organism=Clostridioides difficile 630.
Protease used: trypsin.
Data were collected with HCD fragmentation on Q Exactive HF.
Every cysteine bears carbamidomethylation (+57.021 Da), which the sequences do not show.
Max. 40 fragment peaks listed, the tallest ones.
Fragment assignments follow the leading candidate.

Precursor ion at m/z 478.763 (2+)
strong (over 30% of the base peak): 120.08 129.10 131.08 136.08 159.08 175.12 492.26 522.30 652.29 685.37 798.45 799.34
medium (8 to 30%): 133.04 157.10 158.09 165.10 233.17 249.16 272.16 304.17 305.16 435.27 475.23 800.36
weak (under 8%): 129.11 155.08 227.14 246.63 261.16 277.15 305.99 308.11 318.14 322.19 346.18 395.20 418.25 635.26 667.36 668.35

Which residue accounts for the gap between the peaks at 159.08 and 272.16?
Difference 113.08, in line with leucine or isoleucine (L/I) (residue mass 113.08).

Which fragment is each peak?
y1 = 175.12; y2 = 322.19; y3 = 435.27; y4 = 522.30; y5 = 685.37; y6 = 798.45; b2 = 159.08; b3 = 272.16; y1-NH3 = 158.09; y2-NH3 = 305.16; y3-NH3 = 418.25; y5-H2O = 667.36; y5-NH3 = 668.35; a2 = 131.08; internal-LF-CO = 233.17; internal-LY-CO = 249.16; internal-LF = 261.16; internal-LY = 277.15; Imm-F = 120.08; Imm-R = 129.11; Imm-Y = 136.08

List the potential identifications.
SALYSLFR - 99%

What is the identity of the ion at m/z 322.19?
That peak, m/z 322.19, is y2: the last 2 residues (FR), charge 1+.

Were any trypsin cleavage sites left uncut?
It has none.

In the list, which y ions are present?
y1, y2, y3, y4, y5 and y6.

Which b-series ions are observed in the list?
b2 and b3.